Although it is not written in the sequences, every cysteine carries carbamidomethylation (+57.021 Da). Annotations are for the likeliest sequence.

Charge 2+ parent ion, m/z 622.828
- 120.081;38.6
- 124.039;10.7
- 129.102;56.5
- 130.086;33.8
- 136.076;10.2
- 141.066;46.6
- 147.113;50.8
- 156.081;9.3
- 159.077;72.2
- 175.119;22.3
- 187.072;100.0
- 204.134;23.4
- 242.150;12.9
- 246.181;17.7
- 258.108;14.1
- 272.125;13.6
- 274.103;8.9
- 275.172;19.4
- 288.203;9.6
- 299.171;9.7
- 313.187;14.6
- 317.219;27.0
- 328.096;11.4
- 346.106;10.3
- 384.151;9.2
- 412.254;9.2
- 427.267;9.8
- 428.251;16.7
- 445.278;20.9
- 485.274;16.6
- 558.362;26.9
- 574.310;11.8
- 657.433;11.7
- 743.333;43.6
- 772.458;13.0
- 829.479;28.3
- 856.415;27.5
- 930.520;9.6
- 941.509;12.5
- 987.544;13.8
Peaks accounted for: b2 at 187.072, a2 at 159.077, y1-18 at 129.102, y1 at 147.113, y1-17 at 130.086, y8 at 829.479, y3 at 317.219, y5 at 558.362, y4 at 445.278, y2 at 246.181, y4-17 at 428.251, y10-18(2+) at 485.274, int IQA at 313.187, b3 at 258.108, y10 at 987.544, int GDV at 272.125, y7 at 772.458, int IQ at 242.150, y6 at 657.433, y4-18 at 427.267, int QAV at 299.171, y9 at 930.520, int VIQA at 412.254, int TGD at 274.103
Ranked matches: {"GEAGTGDVIQAVK": "near certain"}
PTMs: none; Molecular formula: C52H89N15O20; Calculated mass: 1243.6408 Da; Intensity explained: 66%; Bond coverage: 11 of 12; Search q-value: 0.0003; Protein: Pyridoxal 5'-phosphate synthase subunit PdxS (pdxS, Q73QI7); Protein positions: 140-152; Order taken from the database: G1-E2

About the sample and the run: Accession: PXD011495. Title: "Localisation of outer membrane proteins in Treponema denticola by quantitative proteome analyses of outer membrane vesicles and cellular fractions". Taxon: Treponema denticola ATCC 35405. Sample details: strain: ATCC 35405. The digesting enzyme was trypsin. Spectra were recorded on Q Exactive using HCD fragmentation.